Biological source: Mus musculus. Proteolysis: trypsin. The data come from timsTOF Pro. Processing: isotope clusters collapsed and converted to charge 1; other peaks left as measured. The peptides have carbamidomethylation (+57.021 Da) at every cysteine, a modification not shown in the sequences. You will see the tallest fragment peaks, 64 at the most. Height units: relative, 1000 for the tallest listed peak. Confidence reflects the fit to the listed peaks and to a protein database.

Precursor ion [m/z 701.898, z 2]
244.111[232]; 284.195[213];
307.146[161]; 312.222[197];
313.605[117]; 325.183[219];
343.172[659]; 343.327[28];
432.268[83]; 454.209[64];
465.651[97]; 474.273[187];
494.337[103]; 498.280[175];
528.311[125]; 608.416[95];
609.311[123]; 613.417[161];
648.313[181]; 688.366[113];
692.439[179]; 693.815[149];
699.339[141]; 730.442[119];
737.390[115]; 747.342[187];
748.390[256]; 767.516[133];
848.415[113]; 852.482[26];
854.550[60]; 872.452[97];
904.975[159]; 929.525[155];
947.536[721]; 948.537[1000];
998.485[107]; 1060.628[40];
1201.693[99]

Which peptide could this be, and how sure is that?
GWVIPIGLLFCK, firm, 99%

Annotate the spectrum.
244.111 is b2, 284.195 is internal IGL, 307.146 is y2, 343.172 is b3, 454.209 is y3, 474.273 is y8++, 737.390 is y6, 947.536 is y8, 1060.628 is y9

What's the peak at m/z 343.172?
The signal at m/z 343.172 corresponds to b3, namely the first 3 residues (GWV), charge 1+.